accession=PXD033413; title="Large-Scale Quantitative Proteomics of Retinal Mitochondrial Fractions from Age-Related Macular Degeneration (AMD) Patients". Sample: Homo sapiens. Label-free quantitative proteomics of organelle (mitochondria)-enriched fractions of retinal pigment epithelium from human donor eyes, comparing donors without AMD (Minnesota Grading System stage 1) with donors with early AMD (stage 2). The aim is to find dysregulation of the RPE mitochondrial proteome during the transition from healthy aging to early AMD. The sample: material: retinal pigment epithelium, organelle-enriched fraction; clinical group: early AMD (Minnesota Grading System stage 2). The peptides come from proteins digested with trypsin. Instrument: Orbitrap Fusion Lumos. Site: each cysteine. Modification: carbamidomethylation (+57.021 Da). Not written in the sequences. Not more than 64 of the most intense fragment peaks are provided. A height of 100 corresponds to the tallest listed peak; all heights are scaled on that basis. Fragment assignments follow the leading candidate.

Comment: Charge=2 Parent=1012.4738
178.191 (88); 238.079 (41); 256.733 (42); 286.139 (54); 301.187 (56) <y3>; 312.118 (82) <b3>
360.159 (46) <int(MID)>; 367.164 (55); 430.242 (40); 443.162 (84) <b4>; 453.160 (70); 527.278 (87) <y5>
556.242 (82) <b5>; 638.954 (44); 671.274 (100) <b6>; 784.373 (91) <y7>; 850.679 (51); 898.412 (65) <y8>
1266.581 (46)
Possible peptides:
#1 [Gln->pyro-Glu]-QEAMIDIIQTNPCPEGPK	very likely, 90%
Chemical formula: C86H138N22O30S2
Calculated monoisotopic mass: 2022.9391 Da
Precursor mass error: -3.0 ppm
Cleavages seen: 8 of 17
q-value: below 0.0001
From protein: FYN-binding protein 2 (FYB2, Q5VWT5)
Residues: 437-454
Order taken from the database: Q1-A3, I7-T10, P12-C13, P14-E15, G16-K18